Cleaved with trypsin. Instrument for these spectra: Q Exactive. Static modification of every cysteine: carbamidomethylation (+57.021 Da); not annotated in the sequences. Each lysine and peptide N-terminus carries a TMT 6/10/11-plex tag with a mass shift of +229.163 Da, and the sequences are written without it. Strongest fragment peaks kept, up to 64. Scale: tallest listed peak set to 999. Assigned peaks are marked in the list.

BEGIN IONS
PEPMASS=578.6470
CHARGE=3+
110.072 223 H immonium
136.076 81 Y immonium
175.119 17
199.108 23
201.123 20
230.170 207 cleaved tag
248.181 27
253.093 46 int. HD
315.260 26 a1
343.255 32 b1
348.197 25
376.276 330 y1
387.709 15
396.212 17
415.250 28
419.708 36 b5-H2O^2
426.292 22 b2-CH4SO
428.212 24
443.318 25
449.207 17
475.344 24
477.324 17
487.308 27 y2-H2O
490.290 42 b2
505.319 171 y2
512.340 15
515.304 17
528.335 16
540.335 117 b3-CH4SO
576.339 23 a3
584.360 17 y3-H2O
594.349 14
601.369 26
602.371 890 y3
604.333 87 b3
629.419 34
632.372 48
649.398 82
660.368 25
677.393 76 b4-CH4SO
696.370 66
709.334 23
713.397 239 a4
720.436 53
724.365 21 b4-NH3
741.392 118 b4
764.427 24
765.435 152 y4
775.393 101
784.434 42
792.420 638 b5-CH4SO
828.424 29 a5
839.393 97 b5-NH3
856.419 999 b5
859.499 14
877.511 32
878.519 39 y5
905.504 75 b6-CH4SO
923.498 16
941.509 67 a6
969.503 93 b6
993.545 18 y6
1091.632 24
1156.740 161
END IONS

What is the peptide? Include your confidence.
LM[+15.9949]NHDLYPEK 99%